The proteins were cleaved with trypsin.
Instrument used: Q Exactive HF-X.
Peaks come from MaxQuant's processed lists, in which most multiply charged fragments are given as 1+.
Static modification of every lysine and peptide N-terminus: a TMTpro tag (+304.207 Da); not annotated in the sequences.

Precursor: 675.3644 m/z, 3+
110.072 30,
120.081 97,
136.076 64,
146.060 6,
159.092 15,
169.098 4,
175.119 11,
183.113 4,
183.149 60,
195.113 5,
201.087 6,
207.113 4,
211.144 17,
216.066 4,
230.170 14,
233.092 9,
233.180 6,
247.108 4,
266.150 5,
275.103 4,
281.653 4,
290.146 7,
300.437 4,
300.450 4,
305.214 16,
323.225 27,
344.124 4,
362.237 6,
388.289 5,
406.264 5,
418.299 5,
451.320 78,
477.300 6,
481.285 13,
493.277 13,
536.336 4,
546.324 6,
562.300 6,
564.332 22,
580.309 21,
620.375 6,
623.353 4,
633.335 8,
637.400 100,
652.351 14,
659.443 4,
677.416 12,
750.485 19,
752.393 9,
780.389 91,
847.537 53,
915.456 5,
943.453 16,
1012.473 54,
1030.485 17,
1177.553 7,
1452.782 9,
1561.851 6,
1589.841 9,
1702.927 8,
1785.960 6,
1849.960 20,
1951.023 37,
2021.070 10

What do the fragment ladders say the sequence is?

The precursor m/z of 675.3644 at charge 3+ translates to a neutral mass of 2023.071 Da.

y series, read from the C-terminus, starting from water plus a proton (19.018):
y1 451.320: +432.302 = K(+304.21)
y2 637.400: +186.080 = W
y3 750.485: +113.085 = L/I
y4 847.537: +97.052 = P
From the last y ion up to MH+: 1176.54 = a stretch that the mass alone does not identify

The b ladder begins at 1.007 (a proton) and is read from the N-terminus:
b1 362.237: +361.230 = G with the terminal +304.21
b2 493.277: +131.040 = M
b3 580.309: +87.032 = S
b5 780.389: +200.080 = tentatively A + E, or C + P, order unknown
b6 943.453: +163.064 = Y
b7 1030.485: +87.032 = S
b8 1177.553: +147.068 = F

Partial sequence: GMS{200.080}YSFPLWK. L = Leu or Ile.

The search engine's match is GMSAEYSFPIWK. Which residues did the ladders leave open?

200.080: AE, 200.080 by calculation
Peptide mass: 2023.073 Da (calculated).

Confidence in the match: almost certain, 99%
Fragment ions:
  451.320 y1
  637.400 y2
  750.485 y3
  847.537 y4
  362.237 b1
  493.277 b2
  580.309 b3
  780.389 b5
  943.453 b6
  1030.485 b7
  1177.553 b8
  620.375 y2-NH3
  562.300 b3-H2O
  633.335 b4-H2O
  1012.473 b7-H2O
  752.393 a5
  915.456 a6
  183.149 internal PI-CO
  201.087 internal AE
  211.144 internal PI
  120.081 immonium F
  136.076 immonium Y
  159.092 immonium W
  305.214 cleaved tag